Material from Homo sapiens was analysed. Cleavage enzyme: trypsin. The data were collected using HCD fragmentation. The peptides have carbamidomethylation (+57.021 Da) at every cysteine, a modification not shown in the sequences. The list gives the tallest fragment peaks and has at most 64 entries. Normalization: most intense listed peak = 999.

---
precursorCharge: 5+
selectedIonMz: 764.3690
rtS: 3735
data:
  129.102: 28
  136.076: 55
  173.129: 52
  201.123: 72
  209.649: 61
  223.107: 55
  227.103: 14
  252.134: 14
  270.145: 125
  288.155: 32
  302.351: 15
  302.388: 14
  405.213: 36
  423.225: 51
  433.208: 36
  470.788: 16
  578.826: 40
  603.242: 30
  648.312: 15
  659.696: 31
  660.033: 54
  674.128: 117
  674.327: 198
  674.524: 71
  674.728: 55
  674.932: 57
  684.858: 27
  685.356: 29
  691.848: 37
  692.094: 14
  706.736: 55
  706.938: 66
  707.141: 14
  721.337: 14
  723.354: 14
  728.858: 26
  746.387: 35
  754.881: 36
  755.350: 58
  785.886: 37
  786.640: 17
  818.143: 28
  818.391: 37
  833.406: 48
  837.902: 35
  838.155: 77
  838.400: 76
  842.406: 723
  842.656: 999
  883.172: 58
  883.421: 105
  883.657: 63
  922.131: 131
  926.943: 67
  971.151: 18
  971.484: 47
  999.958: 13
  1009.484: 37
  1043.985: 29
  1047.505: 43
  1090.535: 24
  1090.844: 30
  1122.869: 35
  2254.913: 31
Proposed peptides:
  ISSYPEDNFPDEEKASTIKHCPDSESRAPQILR at M+1, 90%
Formula: C163H254N46O58S | Theoretical neutral mass: 3815.8061 Da | Intensity explained: 21% | Bonds covered: 11 of 32 | From protein: Mitogen-activated protein kinase kinase kinase kinase 5 (MAP4K5, Q9Y4K4) | Location: 398-430 | Organism: Homo sapiens | Neutral mass: 3816.809 Da (M+1 peak) | Residues the ladder does not order: I1-S2, D7-N8, P10-K19, H20-C21, P22-D23, S24-E25, S26-R33
Assigned peaks: {"y8++": 470.788, "y10++": 578.826, "y12++": 684.858, "y14++": 833.406, "y24+++": 922.131, "y25+++": 971.151, "y27+++": 1047.505, "y28+++": 1090.535, "y29+++": 1122.869, "y30^5": 706.736, "b2": 201.123, "b3": 288.155, "b3-H2O": 270.145, "b4-H2O": 433.208, "a2": 173.129, "imm(Y)": 136.076, "y12++ iso1": 685.356, "y30^5 iso1": 706.938, "y30^5 iso2": 707.141, "y25+++ iso1": 971.484}